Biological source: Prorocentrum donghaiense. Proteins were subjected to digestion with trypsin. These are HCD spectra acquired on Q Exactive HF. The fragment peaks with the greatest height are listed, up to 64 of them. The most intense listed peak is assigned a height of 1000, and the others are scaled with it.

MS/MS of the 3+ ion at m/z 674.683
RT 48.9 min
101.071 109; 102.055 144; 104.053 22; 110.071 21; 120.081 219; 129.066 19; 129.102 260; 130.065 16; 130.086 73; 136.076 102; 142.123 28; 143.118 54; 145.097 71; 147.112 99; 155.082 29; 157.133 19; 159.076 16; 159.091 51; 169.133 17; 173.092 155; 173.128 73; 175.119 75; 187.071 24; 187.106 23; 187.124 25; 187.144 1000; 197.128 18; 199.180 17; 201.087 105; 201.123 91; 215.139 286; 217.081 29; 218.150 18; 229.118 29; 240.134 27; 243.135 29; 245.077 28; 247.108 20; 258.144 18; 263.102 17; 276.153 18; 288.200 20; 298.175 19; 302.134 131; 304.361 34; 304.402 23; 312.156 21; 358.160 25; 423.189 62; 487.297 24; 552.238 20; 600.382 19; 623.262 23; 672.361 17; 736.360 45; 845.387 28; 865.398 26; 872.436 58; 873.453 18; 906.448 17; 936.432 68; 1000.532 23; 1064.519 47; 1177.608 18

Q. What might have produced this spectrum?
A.
1. TLTAEIDTLKAEIAEM[Oxidation]EK 99%

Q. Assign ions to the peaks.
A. 102.055 -> immonium E | 104.053 -> immonium M | 129.102 -> y1-H2O | 130.086 -> y1-NH3 | 145.097 -> int. TA-CO | 147.112 -> y1 | 155.082 -> int. TA-H2O | 173.092 -> int. TA | 187.144 -> a2 | 197.128 -> b2-H2O | 201.087 -> int. AE | 201.123 -> int. ID-CO | 215.139 -> b2 | 217.081 -> int. DT | 229.118 -> int. ID | 243.135 -> int. EI | 258.144 -> y2-H2O | 276.153 -> y2 | 298.175 -> b3-H2O | 302.134 -> int. TAE | 358.160 -> int. EID | 423.189 -> y3 | 552.238 -> y4 | 623.262 -> y5 | 736.360 -> y6 | 865.398 -> y7 | 872.436 -> y8-CH4SO | 936.432 -> y8 | 1000.532 -> y9-CH4SO | 1064.519 -> y9 | 1177.608 -> y10

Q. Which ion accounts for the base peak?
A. The ion a2 accounts for m/z 187.144: the first 2 residues (TL), charge 1+, minus CO.

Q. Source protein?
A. Uncharacterized protein (PCOR1329_LOCUS43130, A0ABN9TWZ5, Prorocentrum cordatum), residues 412 to 429.

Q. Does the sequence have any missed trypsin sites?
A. 1 missed, following K10.